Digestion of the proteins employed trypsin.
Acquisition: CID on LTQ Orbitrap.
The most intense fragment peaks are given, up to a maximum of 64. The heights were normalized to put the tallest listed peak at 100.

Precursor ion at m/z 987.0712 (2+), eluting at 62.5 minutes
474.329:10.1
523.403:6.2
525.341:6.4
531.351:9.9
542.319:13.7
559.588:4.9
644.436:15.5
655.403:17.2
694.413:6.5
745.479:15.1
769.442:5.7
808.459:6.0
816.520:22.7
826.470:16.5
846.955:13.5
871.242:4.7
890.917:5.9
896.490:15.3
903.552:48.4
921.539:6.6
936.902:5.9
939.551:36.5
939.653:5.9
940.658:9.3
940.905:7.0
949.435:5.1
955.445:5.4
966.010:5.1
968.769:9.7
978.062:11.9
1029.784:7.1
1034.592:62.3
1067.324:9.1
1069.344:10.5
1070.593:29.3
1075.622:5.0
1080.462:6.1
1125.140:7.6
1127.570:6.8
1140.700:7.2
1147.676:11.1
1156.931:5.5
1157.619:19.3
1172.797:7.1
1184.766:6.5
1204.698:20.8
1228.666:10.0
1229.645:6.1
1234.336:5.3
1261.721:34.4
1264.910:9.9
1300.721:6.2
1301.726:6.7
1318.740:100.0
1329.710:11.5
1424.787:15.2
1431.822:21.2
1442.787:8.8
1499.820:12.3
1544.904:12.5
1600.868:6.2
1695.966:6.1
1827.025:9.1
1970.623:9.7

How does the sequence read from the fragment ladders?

Given a precursor m/z of 987.0712 and a charge of 2+, the neutral mass equals 1972.128 Da.

y series, read from the C-terminus, starting from water plus a proton (19.018):
y? 474.329: +455.311 = residues left unassigned
y? 531.351: +57.022 = G
y? 644.436: +113.085 = L/I
y? 745.479: +101.043 = T
y? 816.520: +71.041 = A
y? 903.552: +87.032 = S
y? 1034.592: +131.040 = M
y? 1147.676: +113.084 = L/I
y? 1204.698: +57.022 = G
y? 1261.721: +57.023 = G
y? 1318.740: +57.019 = G
y? 1431.822: +113.082 = L/I
y? 1544.904: +113.082 = L/I
Delta mass, final y ion to intact peptide (MH+): 428.23 = residues left unassigned

b ions: N-terminus first, starting mass one proton (1.007):
b? 542.319: +541.312 = residues left unassigned
b? 655.403: +113.084 = L/I
b? 769.442: +114.039 = maybe N, or G + G
b? 826.470: +57.028 = G
b? 939.551: +113.081 = L/I
b? 1070.593: +131.042 = M
b? 1157.619: +87.026 = S
b? 1228.666: +71.047 = A
b? 1329.710: +101.044 = T
b? 1442.787: +113.077 = L/I
b? 1499.820: +57.033 = G
b? 1600.868: +101.048 = T
b? 1827.025: +226.157 = maybe L/I + L/I
Spacing between the final b ion and MH+ minus water: 128.10 = K

Putting the steps together: <428.23>LLGGGLMSATLGT<226.157>K. This is not a full sequence. L is written for L/I.

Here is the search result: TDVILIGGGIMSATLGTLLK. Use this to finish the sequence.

428.23 Da is TDVI, whose residues add up to 428.227.
226.157 Da is LL, whose residues add up to 226.168.
Whole peptide: calculated 1972.128 Da, measured 1972.128.

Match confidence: confident, 99%
Fragment matches: 1318.740: y14 | 1034.592: y10 | 903.552: y9 | 939.551: b10 | 1261.721: y13 | 1070.593: b11 | 816.520: y8 | 1431.822: y15 | 1204.698: y12 | 1157.619: b12 | 655.403: b6 | 826.470: b9 | 644.436: y6 | 1424.787: b15-H2O | 745.479: y7 | 542.319: b5 | 1544.904: y16 | 1499.820: b16 | 978.062: prec-H2O²⁺ | 1329.710: b14 | 1147.676: y11 | 474.329: y4 | 1228.666: b13 | 531.351: y5 | 1827.025: b19 | 1442.787: b15 | 1301.726: y14-NH3 | 921.539: b10-H2O | 694.413: b7-H2O | 1300.721: y14-H2O | 1600.868: b17 | 808.459: b9-H2O | 769.442: b8